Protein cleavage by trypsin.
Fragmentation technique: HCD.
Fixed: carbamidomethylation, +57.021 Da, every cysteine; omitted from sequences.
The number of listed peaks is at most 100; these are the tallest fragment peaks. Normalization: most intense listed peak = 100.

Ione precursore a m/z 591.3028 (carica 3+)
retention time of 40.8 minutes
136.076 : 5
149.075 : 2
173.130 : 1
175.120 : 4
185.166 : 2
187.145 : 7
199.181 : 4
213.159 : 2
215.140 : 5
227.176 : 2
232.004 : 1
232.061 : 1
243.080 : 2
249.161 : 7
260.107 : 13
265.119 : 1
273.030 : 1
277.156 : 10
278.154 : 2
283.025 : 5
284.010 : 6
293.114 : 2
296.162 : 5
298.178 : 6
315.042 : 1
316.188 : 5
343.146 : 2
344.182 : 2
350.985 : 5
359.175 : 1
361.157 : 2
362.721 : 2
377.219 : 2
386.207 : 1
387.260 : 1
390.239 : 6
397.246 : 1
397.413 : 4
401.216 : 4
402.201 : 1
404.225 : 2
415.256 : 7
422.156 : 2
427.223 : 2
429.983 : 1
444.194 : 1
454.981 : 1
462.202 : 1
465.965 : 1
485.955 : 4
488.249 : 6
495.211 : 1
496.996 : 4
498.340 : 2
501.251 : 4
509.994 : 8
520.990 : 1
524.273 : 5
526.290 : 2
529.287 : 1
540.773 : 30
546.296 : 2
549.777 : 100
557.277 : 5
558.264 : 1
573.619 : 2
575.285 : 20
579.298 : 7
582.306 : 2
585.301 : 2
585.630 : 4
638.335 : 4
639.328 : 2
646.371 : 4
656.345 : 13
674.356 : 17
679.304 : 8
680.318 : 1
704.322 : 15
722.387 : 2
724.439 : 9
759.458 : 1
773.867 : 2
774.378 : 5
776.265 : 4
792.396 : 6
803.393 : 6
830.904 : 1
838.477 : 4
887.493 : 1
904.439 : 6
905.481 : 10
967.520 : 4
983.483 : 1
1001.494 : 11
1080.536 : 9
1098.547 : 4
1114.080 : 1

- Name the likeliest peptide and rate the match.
  MQTTLVPPTVESSPER
Match probability: 0.99

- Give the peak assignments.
  y1+ (175.120) | y3+ (401.216) | y4+ (488.249) | y6+ (704.322) | y7+ (803.393) | y7++ (402.201) | y8+ (904.439) | y9+ (1001.494) | y9++ (501.251) | y10+ (1098.547) | y10++ (549.777) | b2+ (260.107) | b3+ (361.157) | b4+ (462.202) | b5+ (575.285) | b6+ (674.356) | y9-H2O+ (983.483) | y10-H2O+ (1080.536) | y10-H2O++ (540.773) | b2-NH3+ (243.080) | b3-H2O+ (343.146) | b4-H2O+ (444.194) | b5-H2O+ (557.277) | b5-NH3+ (558.264) | b6-H2O+ (656.345) | precursor-H2O+++ (585.301) | precursor-NH3+++ (585.630) | int LV-CO (185.166) | int TL-CO (187.145) | int LV (213.159) | int TL (215.140) | int PPT-H2O (278.154) | int PPT (296.162) | int PTV (298.178) | int TTL (316.188) | int TTLV (415.256) | int PTVE (427.223) | int PPTVE (524.273)

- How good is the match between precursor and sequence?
  The calculated m/z is 591.3013, so the error is +2.5 ppm.

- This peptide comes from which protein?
  TOX high mobility group box family member 4 (TOX4, O94842), residues 503 to 518.

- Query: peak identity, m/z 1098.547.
  Ion y10+ is the peak at m/z 1098.547: the last 10 residues (PPTVESSPER), charge 1+.

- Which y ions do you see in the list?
  y1, y3, y4, y6, y7, y8, y9 and y10.